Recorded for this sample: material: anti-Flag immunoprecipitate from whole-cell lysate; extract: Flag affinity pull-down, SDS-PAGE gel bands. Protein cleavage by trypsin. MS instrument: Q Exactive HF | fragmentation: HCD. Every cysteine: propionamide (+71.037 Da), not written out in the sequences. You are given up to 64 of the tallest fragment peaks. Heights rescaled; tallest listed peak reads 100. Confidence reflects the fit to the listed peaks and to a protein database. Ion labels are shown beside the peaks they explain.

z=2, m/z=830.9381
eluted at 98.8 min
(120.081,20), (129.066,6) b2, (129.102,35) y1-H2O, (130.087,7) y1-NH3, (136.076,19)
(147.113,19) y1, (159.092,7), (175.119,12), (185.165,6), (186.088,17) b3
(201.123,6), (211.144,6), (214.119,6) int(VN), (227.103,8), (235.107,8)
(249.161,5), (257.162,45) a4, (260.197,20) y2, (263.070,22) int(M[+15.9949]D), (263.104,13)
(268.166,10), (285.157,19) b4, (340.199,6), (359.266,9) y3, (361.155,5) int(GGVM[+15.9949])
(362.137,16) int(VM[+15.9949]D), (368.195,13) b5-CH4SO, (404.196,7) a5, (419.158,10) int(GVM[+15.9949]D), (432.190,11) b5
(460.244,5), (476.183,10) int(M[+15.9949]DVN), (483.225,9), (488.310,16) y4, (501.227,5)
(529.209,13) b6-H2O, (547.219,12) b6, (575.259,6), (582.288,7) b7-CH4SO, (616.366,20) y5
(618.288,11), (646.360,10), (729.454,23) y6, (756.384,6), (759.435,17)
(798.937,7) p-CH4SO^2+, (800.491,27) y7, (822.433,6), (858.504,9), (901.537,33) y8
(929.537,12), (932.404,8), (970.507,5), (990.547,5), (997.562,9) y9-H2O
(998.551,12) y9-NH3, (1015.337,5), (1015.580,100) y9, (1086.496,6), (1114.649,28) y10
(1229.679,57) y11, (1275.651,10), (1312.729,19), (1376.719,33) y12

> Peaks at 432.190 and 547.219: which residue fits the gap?
They sit 115.029 apart, and that matches aspartate (D) (residue mass 115.027).

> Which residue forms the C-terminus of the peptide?
Lysine, symbol K.

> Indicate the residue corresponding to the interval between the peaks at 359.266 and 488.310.
The spacing comes out at 129.044. That corresponds to glutamate (E), residue mass 129.043.

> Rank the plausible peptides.
AGGVM[+15.9949]DVNTALQEVLK (confident)